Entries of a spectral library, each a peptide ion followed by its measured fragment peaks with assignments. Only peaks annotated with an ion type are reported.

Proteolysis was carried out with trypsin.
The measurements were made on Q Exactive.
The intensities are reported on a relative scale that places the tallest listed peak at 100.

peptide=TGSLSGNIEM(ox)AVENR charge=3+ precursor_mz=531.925
102.056 | 72 (immonium E)
104.054 | 28 (immonium M)
112.088 | 18 (immonium R-17)
158.093 | 24 (y1-17)
159.077 | 90 (b2)
175.119 | 73 (y1)
228.098 | 27 (b3-18)
246.109 | 34 (b3)
259.103 | 23 (internal SGN)
272.135 | 30 (y2-17)
289.163 | 86 (y2)
300.156 | 6 (internal AVE)
372.187 | 6 (internal LSGN)
401.179 | 10 (y3-17)
418.205 | 73 (y3)
428.216 | 6 (b5-18)
485.231 | 6 (b6-18)
517.276 | 69 (y4)
588.313 | 100 (y5)
599.286 | 11 (b7-18)
600.269 | 24 (b7-17)
617.288 | 7 (b7)
671.348 | 96 (y6-64)
730.377 | 9 (b8)
735.345 | 43 (y6)
800.393 | 80 (y7-64)
864.392 | 18 (y7)
Conf.: 99%